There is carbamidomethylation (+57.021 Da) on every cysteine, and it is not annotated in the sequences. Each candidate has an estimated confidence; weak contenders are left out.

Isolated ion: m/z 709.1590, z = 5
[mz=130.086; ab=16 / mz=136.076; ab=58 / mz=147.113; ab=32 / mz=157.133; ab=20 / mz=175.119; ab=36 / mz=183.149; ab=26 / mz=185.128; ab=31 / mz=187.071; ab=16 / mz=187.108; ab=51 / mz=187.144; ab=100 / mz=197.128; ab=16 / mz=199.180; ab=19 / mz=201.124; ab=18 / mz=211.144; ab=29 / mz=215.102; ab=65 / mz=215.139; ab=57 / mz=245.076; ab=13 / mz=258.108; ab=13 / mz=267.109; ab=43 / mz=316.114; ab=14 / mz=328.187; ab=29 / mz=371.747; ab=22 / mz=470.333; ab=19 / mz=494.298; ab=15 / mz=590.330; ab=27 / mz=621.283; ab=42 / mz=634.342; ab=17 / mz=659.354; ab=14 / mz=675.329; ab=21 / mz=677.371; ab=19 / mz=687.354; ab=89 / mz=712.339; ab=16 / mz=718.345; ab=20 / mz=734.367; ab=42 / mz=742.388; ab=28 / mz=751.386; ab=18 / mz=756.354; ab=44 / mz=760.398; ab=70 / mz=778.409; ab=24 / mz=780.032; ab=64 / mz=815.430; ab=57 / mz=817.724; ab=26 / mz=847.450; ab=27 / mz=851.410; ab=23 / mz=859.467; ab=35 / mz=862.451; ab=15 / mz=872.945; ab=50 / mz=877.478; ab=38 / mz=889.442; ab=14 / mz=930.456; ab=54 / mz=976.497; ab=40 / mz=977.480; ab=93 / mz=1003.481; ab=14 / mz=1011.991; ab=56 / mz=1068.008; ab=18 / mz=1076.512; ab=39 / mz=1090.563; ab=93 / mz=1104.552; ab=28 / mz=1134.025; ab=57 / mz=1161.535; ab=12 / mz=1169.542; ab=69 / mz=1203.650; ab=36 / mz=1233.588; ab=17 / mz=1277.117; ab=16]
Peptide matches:
#1 EHPILSTVITIADEYDDKQPLTSKEEEERR: 0.99
Calculated mass: 3540.7584 Da; Explained intensity: 61%; Order taken from the database: E1-H2, P3-L5, S6-T7, P20-E25, E26-R29
Peak identities: 175.12 -> y1, 718.35 -> y5, 687.35 -> y11 2+, 751.39 -> y12 2+, 815.43 -> y13 2+, 872.95 -> y14 2+, 930.46 -> y15 2+, 1011.99 -> y16 2+, 1076.51 -> y17 2+, 1134.03 -> y18 2+, 756.35 -> y18 3+, 1169.54 -> y19 2+, 780.03 -> y19 3+, 817.72 -> y20 3+, 851.41 -> y21 3+, 267.11 -> b2, 590.33 -> b5, 778.41 -> b7, 877.48 -> b8, 760.40 -> b14 2+, 1003.48 -> y16-NH3 2+, 659.35 -> b6-H2O, 859.47 -> b8-H2O, 157.13 -> internal IA-CO, 183.15 -> internal PI-CO, 185.13 -> internal IA, 187.07 -> internal AD, 187.14 -> internal IT-CO, 197.13 -> internal IT-H2O, 201.12 -> internal LS, 211.14 -> internal PI, 215.14 -> internal IT, 245.08 -> internal DE, 316.11 -> internal ADE, 136.08 -> imm(Y)

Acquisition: This one is from Homo sapiens. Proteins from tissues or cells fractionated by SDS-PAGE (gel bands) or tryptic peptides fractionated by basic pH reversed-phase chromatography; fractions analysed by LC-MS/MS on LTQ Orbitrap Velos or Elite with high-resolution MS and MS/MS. Sample details: clinical group: histologically normal; time: fetal; material: heart; extract: SDS-PAGE gel protein fractionation; method: gel fractionation, LTQ Orbitrap Velos; fraction: 06. The sample was digested using trypsin. Peptides were fragmented with HCD.